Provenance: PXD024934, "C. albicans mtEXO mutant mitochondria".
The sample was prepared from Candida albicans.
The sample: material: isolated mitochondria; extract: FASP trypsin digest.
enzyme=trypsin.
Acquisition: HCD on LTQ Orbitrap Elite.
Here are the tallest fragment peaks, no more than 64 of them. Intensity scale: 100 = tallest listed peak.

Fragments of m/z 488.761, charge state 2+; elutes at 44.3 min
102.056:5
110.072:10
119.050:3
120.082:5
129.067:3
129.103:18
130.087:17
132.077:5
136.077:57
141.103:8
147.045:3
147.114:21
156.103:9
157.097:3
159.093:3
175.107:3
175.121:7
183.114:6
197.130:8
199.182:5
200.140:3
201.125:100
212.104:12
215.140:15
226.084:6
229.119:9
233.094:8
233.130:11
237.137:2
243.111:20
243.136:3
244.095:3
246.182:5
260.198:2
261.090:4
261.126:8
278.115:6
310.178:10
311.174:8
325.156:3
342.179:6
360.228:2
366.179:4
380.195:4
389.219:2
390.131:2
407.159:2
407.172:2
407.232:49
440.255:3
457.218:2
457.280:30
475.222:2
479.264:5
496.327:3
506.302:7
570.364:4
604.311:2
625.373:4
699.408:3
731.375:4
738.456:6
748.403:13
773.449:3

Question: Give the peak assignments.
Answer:
y1	147.11
y2	246.18
y3	360.23
y4	457.28
y5	570.36
y6	699.41
y7++	407.23
b2	278.12
b3	407.16
y1-H2O	129.10
y1-NH3	130.09
y4-NH3	440.26
b2-NH3	261.09
b3-NH3	390.13
int PNV	311.17
imm E	102.06
imm Y	136.08

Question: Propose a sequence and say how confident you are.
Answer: YNEIPNVK, 0.99

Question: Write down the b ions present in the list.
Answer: b2 and b3.